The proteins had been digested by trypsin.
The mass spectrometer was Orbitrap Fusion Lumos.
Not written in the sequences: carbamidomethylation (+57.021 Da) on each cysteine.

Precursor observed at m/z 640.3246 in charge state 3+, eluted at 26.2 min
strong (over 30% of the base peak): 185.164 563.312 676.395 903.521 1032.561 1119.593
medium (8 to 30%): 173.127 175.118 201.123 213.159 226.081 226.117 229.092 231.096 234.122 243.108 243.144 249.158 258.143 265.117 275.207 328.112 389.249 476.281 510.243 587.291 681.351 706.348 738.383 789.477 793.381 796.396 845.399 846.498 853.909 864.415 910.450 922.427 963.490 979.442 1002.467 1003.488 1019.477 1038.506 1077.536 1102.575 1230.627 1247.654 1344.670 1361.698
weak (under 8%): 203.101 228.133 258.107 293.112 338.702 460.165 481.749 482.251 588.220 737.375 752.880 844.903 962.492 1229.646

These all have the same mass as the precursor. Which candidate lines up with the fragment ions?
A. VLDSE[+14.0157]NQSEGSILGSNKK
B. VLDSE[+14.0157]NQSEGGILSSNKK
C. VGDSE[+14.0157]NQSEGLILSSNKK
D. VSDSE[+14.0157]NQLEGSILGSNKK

B, i.e. VLDSE[+14.0157]NQSEGGILSSNKK. The b and y ions that match come to 15 for A, 19 for B, 8 for C and 7 for D.

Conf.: 90%
Matched peaks:
* 173.127 = int LS-CO
* 185.164 = a2
* 201.123 = int LS
* 203.101 = int SE[+14.0157]-CO
* 213.159 = b2
* 228.133 = int GGI
* 231.096 = int SE[+14.0157]
* 243.108 = int NQ
* 243.144 = int NK
* 258.107 = int E[+14.0157]N
* 275.207 = y2
* 338.702 = y6^2
* 389.249 = y3
* 460.165 = int DSE[+14.0157]N
* 476.281 = y4
* 563.312 = y5
* 676.395 = y6
* 681.351 = y13^2
* 752.880 = y14^2
* 789.477 = y7
* 796.396 = y15^2
* 844.903 = y16-H2O^2
* 845.399 = y16-NH3^2
* 846.498 = y8
* 853.909 = y16^2
* 903.521 = y9
* 910.450 = y17^2
* 1032.561 = y10
* 1102.575 = y11-NH3
* 1119.593 = y11
* 1229.646 = y12-H2O
* 1230.627 = y12-NH3
* 1247.654 = y12
* 1344.670 = y13-NH3
* 1361.698 = y13